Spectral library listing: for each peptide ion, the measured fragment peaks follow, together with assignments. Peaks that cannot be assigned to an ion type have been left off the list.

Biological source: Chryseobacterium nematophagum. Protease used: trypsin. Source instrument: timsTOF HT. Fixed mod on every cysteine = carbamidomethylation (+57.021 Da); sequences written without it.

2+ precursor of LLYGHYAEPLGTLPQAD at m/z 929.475
226.118 4 int. PQ
297.158 5 int. PQA
412.183 3 y4-H2O
413.164 8 y4-NH3
430.194 100 y4
543.275 12 y5
556.325 2 a5
584.318 4 b5
649.324 5 b12-H2O++
658.339 9 b12++
701.349 5 y7
747.378 4 b6
818.409 3 b7
818.432 3 b15-H2O++
911.482 11 y9
947.463 27 b8
1157.589 6 b10
1214.625 4 b11
1297.660 11 b12-H2O
1315.673 8 b12
1410.746 19 b13-H2O
1428.752 44 b13
1653.868 8 b15
1706.914 3 b16-H2O
1724.905 10 b16
Certainty: firm

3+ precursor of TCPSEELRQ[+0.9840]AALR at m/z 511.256
262.085 4 b2
385.212 3 int. Q[+0.9840]AAL
414.757 4 y7++
430.280 3 y4
479.273 7 y8++
543.802 4 y9++
578.316 3 y10-H2O++
587.315 13 y10++
635.843 100 y11++
811.469 4 y7-NH3
1156.611 3 y10-NH3
1252.652 14 y11-H2O
Certainty: firm

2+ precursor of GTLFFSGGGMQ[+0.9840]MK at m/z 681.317
254.149 9 b3-H2O
272.158 5 b3
318.110 4 int. GMQ[+0.9840]
391.233 9 a4
407.193 6 y3
419.232 5 b4
548.291 7 b5-H2O
595.262 8 y5
635.315 4 b6-H2O
652.275 9 y6
672.298 3 prec-H2O++
709.297 43 y7
778.326 9 y8-H2O
796.334 100 y8
943.399 66 y9
1072.459 5 y10-H2O
1090.469 53 y10
1203.555 8 y11
Certainty: good

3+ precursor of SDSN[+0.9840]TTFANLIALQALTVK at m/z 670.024
347.228 5 y3
506.170 7 b5
531.351 17 y5
589.207 6 b6-H2O
642.392 5 y6-NH3
659.414 26 y6
736.273 13 b7-H2O
754.289 12 b7
772.496 28 y7
807.311 7 b8-H2O
825.322 13 b8
843.531 100 y8
921.357 11 b9-H2O
922.342 4 b9-NH3
939.367 21 b9
956.614 24 y9
1034.424 4 b10-H2O
1052.458 22 b10
Certainty: good